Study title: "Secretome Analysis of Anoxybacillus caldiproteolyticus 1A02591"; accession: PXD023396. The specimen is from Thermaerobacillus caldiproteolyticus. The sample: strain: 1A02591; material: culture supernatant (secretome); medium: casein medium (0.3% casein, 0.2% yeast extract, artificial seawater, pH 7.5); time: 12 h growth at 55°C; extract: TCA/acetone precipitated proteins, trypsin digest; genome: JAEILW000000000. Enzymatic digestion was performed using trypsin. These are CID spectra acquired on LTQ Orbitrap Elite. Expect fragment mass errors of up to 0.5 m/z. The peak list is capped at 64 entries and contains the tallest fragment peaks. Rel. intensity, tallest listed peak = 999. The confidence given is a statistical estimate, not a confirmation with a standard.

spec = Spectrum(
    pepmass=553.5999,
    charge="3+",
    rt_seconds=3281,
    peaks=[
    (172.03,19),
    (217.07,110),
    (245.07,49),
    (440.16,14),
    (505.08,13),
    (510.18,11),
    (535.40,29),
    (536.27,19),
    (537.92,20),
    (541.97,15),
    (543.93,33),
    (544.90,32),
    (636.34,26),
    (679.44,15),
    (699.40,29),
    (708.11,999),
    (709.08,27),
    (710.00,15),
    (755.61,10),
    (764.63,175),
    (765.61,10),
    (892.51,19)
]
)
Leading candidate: MIGSYVGENKEFER (good, 90%)
Modifications: none | Chemical formula: C72H111N19O24S | Bond coverage: 2 of 13 | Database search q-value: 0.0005 | Species: Thermaerobacillus caldiproteolyticus | Observed mass: 1657.778 Da
What each peak is:
764.63 y13^2
245.07 b2
217.07 a2
708.11 y5 or b7